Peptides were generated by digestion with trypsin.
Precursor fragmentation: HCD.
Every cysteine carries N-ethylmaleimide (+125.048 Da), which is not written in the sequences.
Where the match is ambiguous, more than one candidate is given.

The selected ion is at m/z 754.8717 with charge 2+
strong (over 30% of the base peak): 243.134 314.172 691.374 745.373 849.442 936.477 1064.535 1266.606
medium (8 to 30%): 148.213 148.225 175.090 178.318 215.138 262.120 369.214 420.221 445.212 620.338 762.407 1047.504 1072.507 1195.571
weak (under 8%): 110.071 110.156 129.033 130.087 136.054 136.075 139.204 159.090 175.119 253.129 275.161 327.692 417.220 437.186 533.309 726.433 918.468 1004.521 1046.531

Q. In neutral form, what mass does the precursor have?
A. First m/z − 1.00728, then × 2: 1507.729 Da.

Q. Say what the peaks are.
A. 175.12: y1, 420.22: y4, 533.31: y5, 620.34: y6, 691.37: y7, 762.41: y8, 849.44: y9, 936.48: y10, 1064.54: y11, 1195.57: y12, 1266.61: y13, 243.13: b2, 314.17: b3, 445.21: b4, 918.47: y10-H2O, 1046.53: y11-H2O, 1047.50: y11-NH3, 1072.51: b11-NH3, 215.14: a2, 417.22: a4

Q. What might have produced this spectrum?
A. LEAMQSSAASLSASR
Confidence in the match: 99%